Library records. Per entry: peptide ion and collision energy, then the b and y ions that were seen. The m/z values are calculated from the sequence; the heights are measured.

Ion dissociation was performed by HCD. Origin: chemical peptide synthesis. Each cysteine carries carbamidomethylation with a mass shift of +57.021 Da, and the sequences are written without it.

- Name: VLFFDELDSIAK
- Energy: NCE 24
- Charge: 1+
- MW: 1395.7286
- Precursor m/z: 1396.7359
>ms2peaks
mz 418.266 intensity 970 [y(4)]
mz 533.293 intensity 295 [y(5)]
mz 622.324 intensity 148 [b(5)]
mz 646.377 intensity 426 [y(6)]
mz 751.366 intensity 216 [b(6)]
mz 775.420 intensity 710 [y(7)]
mz 864.450 intensity 362 [b(7)]
mz 890.447 intensity 151 [y(8)]
mz 979.477 intensity 999 [b(8)]
mz 1037.515 intensity 130 [y(9)]
mz 1066.509 intensity 895 [b(9)]
mz 1179.593 intensity 755 [b(10)]
mz 1184.583 intensity 292 [y(10)]
mz 1250.630 intensity 752 [b(11)]

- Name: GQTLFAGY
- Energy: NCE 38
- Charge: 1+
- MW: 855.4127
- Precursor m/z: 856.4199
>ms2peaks
mz 182.081 intensity 230 [y(1)]
mz 186.087 intensity 988 [b(2)]
mz 239.103 intensity 310 [y(2)]
mz 287.135 intensity 999 [b(3)]
mz 310.140 intensity 96 [y(3)]
mz 400.219 intensity 48 [b(4)]
mz 457.208 intensity 16 [y(4)]
mz 547.287 intensity 13 [b(5)]

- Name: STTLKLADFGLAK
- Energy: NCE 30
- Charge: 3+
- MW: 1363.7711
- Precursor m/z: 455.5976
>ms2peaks
mz 147.113 intensity 338 [y(1)]
mz 189.087 intensity 541 [b(2)]
mz 218.150 intensity 418 [y(2)]
mz 268.166 intensity 76 [y(5)(2+)]
mz 290.135 intensity 23 [b(3)]
mz 331.234 intensity 102 [y(3)]
mz 388.255 intensity 560 [y(4)]
mz 403.219 intensity 48 [b(4)]
mz 481.787 intensity 780 [y(9)(2+)]
mz 531.314 intensity 18 [b(5)]
mz 535.324 intensity 627 [y(5)]
mz 538.329 intensity 231 [y(10)(2+)]
mz 588.853 intensity 690 [y(11)(2+)]
mz 639.377 intensity 167 [y(12)(2+)]
mz 650.351 intensity 507 [y(6)]
mz 715.435 intensity 22 [b(7)]
mz 721.388 intensity 768 [y(7)]
mz 830.462 intensity 87 [b(8)]
mz 834.472 intensity 999 [y(8)]
mz 962.567 intensity 431 [y(9)]
mz 1075.651 intensity 15 [y(10)]

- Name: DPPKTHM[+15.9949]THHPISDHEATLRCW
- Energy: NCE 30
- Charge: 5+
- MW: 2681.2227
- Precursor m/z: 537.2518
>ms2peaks
mz 213.087 intensity 357 [b(2)]
mz 470.231 intensity 261 [b(12)(3+)]
mz 495.570 intensity 653 [y(12)(3+)]
mz 499.242 intensity 119 [b(13)(3+)]
mz 521.229 intensity 175 [y(3)]
mz 536.753 intensity 320 [y(8)(2+)]
mz 541.256 intensity 313 [y(13)(3+)]
mz 583.271 intensity 172 [b(15)(3+)]
mz 594.267 intensity 173 [y(9)(2+)]
mz 634.313 intensity 396 [y(4)]
mz 637.783 intensity 382 [y(10)(2+)]
mz 694.325 intensity 154 [y(11)(2+)]
mz 735.361 intensity 797 [y(5)]
mz 742.851 intensity 918 [y(12)(2+)]
mz 748.359 intensity 304 [b(13)(2+)]
mz 749.006 intensity 462 [y(18)(3+)]
mz 806.398 intensity 999 [y(6)]
mz 935.440 intensity 275 [y(7)]

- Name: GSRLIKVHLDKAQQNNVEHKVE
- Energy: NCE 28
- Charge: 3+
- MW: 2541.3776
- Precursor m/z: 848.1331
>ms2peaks
mz 148.060 intensity 34 [y(1)]
mz 301.162 intensity 96 [b(3)]
mz 375.224 intensity 600 [y(3)]
mz 446.280 intensity 378 [b(8)(2+)]
mz 502.822 intensity 538 [b(9)(2+)]
mz 512.283 intensity 430 [y(4)]
mz 527.330 intensity 107 [b(5)]
mz 560.335 intensity 766 [b(10)(2+)]
mz 624.383 intensity 756 [b(11)(2+)]
mz 641.325 intensity 131 [y(5)]
mz 655.425 intensity 170 [b(6)]
mz 659.901 intensity 625 [b(12)(2+)]
mz 712.368 intensity 294 [y(12)(2+)]
mz 723.931 intensity 467 [b(13)(2+)]
mz 740.394 intensity 82 [y(6)]
mz 754.493 intensity 248 [b(7)]
mz 769.882 intensity 57 [y(13)(2+)]
mz 787.960 intensity 386 [b(14)(2+)]
mz 826.424 intensity 183 [y(14)(2+)]
mz 844.981 intensity 179 [b(15)(2+)]
mz 854.437 intensity 103 [y(7)]
mz 891.552 intensity 188 [b(8)]
mz 894.953 intensity 76 [y(15)(2+)]
mz 902.003 intensity 256 [b(16)(2+)]
mz 951.537 intensity 403 [b(17)(2+)]
mz 968.480 intensity 122 [y(8)]
mz 1004.636 intensity 98 [b(9)]
mz 1008.535 intensity 55 [y(17)(2+)]
mz 1016.058 intensity 999 [b(18)(2+)]
mz 1084.588 intensity 633 [b(19)(2+)]
mz 1096.538 intensity 140 [y(9)]
mz 1119.663 intensity 285 [b(10)]
mz 1121.619 intensity 96 [y(19)(2+)]
mz 1224.597 intensity 135 [y(10)]
mz 1295.634 intensity 249 [y(11)]
mz 1423.729 intensity 88 [y(12)]
mz 1538.756 intensity 82 [y(13)]